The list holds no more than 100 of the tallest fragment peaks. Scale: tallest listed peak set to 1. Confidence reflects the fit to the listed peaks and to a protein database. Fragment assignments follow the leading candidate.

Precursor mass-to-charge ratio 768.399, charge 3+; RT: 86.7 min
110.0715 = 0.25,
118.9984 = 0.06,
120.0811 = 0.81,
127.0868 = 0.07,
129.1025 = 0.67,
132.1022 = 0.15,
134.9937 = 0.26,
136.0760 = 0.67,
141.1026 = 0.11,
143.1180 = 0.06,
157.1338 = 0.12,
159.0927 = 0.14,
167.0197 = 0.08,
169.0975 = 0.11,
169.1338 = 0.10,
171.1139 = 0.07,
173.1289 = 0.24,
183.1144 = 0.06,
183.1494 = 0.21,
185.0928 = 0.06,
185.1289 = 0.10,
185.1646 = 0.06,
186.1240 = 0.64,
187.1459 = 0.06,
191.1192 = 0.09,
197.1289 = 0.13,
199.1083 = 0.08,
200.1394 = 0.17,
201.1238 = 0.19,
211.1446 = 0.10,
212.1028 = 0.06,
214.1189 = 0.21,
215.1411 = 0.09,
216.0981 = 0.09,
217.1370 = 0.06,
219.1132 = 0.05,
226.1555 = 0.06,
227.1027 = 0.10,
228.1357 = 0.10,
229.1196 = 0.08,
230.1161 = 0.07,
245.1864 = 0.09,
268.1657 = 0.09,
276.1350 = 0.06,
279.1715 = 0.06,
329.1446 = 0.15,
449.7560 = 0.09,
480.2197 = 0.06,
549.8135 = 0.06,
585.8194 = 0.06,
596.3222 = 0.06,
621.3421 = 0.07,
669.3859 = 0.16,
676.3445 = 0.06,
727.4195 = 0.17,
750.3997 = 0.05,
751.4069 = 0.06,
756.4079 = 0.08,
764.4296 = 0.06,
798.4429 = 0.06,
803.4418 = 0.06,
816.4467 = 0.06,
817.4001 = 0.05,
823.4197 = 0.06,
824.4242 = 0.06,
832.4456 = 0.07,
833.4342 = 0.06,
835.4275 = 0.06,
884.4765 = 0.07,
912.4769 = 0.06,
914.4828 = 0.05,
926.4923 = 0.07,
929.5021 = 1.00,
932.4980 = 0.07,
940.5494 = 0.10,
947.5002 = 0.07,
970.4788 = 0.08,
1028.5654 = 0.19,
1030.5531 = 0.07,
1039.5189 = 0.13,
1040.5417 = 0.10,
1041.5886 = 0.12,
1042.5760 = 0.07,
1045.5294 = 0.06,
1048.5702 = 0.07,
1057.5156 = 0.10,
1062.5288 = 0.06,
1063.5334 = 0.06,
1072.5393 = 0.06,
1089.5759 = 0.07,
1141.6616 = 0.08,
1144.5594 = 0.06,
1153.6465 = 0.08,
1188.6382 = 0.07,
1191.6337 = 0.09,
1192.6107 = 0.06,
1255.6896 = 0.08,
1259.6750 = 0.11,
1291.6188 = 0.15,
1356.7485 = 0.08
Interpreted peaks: 929.5021 -> y7, 120.0811 -> immonium F, 136.0760 -> immonium Y, 186.1240 -> a2, 110.0715 -> immonium H, 214.1189 -> b2, 1028.5654 -> y8, 669.3859 -> y5, 329.1446 -> b3, 1255.6896 -> y10, 1141.6616 -> y9, 1356.7485 -> y11, 832.4456 -> y6, 816.4467 -> y13^2, 912.4769 -> y7-NH3, 1045.5294 -> y17^2
Likeliest peptide: NVDLTEFQTNLVPYPRIHF (99%)
PTMs: none | Formula: C107H159N27O30 | Monoisotopic mass: 2302.1746 Da | Backbone bonds with an ion: 10 of 18 | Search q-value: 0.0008 | Precursor neutral mass: 2302.175 Da

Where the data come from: Species listed for the study: Escherichia coli and Homo sapiens. Protease digestion: not performed. MS instrument: Orbitrap Exploris 480 | fragmentation: HCD.